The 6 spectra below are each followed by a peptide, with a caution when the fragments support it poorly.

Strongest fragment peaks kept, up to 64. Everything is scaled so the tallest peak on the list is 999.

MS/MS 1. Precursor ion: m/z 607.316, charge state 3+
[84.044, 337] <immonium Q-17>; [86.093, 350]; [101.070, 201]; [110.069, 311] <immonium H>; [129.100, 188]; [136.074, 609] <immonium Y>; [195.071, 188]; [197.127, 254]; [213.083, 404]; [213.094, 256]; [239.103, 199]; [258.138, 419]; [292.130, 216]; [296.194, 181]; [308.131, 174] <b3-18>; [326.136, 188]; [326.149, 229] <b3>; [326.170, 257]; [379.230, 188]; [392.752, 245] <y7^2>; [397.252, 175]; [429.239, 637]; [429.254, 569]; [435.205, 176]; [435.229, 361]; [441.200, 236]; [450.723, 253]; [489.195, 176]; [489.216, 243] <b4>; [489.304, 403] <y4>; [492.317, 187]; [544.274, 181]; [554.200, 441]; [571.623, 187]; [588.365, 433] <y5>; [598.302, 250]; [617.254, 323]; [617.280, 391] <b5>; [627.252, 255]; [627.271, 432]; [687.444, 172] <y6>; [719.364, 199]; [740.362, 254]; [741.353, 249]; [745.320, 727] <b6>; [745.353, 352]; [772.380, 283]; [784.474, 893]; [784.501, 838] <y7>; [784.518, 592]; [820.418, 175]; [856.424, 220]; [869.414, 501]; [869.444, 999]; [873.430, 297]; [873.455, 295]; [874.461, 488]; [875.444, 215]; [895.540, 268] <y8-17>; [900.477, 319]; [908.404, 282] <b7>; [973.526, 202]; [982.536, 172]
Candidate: STHYQQYQPVVTLQK
Assignment confidence: 0.99
Explained intensity: 27% | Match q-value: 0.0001

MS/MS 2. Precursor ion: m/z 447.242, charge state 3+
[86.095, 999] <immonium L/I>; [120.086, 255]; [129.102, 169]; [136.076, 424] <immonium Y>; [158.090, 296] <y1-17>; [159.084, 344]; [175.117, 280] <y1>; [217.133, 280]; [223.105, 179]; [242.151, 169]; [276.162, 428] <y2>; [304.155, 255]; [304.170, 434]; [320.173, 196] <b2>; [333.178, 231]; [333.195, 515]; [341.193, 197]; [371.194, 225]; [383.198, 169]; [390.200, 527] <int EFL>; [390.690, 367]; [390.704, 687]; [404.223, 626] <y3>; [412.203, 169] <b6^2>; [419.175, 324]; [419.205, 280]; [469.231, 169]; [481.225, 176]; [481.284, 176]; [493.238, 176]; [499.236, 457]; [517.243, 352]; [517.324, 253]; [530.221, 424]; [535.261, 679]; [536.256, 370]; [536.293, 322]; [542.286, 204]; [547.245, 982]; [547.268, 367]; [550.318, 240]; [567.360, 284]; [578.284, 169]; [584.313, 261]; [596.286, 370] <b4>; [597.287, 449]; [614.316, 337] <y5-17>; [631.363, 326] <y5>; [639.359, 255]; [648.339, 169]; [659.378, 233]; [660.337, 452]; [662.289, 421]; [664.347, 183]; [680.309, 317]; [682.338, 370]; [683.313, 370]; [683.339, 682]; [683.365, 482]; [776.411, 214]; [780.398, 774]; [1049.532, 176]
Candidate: YREFLNLQTR
Assignment confidence: 0.99
Explained intensity: 23% | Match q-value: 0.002

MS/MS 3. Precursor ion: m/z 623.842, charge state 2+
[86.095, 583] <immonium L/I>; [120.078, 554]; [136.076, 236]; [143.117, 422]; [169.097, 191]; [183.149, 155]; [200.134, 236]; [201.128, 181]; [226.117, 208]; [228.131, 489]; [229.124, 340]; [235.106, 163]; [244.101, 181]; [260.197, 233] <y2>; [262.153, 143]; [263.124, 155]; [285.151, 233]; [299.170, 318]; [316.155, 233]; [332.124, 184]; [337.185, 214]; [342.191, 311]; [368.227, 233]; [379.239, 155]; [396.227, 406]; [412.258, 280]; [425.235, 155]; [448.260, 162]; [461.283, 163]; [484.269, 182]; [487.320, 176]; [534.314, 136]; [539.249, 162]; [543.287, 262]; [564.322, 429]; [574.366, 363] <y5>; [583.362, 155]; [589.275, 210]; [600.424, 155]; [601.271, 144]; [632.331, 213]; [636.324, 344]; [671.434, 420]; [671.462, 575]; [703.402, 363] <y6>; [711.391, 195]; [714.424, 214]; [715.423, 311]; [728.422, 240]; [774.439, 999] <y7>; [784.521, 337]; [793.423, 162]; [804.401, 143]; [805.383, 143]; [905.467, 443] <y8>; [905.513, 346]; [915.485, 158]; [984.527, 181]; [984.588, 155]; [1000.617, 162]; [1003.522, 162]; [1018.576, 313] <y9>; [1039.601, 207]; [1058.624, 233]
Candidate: LDLMAEISNLK
Assignment confidence: 0.99
Explained intensity: 19% | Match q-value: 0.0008

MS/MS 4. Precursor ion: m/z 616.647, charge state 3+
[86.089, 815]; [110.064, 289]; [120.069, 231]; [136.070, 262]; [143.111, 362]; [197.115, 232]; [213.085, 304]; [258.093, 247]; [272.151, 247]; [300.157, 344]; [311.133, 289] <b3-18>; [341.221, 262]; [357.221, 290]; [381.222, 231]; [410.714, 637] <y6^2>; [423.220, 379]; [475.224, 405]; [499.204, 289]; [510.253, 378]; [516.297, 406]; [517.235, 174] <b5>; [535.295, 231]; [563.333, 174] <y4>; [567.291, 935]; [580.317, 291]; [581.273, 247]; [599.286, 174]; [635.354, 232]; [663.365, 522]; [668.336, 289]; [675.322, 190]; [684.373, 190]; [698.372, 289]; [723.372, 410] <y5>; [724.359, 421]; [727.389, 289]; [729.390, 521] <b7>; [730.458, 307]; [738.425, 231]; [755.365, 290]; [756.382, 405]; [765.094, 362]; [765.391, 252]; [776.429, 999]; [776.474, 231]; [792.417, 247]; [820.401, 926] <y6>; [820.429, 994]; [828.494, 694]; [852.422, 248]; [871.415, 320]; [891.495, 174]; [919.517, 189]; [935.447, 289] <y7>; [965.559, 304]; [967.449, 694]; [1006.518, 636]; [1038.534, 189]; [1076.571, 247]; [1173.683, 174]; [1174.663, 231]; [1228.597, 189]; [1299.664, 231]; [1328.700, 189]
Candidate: EQATSVLLADPC[+57.0215]FQLR
Assignment confidence: 0.90
Explained intensity: 15% | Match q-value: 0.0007

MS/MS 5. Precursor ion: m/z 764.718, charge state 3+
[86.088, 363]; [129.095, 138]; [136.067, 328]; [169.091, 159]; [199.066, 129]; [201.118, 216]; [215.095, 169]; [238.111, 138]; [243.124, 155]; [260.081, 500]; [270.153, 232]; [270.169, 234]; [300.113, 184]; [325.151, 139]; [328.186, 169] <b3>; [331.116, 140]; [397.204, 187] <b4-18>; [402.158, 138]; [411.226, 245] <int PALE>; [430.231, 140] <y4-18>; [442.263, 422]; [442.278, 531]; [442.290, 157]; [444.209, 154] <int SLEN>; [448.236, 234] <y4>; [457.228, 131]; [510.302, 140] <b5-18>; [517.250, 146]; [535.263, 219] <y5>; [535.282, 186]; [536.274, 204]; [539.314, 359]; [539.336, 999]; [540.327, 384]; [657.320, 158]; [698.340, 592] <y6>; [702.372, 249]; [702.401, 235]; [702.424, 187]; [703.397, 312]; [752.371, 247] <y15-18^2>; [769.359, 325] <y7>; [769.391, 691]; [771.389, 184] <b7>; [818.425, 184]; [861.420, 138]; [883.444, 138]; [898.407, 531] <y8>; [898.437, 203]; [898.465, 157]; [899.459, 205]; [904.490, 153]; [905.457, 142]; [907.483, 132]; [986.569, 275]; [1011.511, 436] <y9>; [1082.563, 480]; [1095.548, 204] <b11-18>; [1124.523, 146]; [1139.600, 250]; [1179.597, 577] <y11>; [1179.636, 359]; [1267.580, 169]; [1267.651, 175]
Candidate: VDISLENPGTSPALEAYSETAK
Assignment confidence: 0.90
Explained intensity: 28% | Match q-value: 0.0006

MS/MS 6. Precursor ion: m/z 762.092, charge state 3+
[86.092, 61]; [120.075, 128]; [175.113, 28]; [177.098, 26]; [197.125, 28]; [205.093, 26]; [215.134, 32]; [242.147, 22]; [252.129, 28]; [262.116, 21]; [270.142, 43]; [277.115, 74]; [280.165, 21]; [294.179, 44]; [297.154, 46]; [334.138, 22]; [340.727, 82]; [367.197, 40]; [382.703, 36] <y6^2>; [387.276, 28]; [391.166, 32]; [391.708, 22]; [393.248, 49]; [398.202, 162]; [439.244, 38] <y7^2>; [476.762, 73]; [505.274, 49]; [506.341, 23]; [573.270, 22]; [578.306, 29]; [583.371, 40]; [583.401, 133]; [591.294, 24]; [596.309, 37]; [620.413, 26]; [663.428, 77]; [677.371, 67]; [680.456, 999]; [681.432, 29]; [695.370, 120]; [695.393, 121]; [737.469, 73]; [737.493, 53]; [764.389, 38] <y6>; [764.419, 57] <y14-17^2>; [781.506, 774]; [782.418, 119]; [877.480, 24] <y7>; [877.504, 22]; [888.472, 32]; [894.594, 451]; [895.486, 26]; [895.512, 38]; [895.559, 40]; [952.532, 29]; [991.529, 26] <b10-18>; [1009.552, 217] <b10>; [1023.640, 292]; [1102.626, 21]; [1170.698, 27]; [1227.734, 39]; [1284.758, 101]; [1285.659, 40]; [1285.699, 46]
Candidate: DLAVVLETAPILTALDIFVDR
Assignment confidence: 0.45

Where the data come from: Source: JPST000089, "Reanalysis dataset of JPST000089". Organism: Homo sapiens. For digestion, trypsin was used. The mass spectrometer was TripleTOF 5600.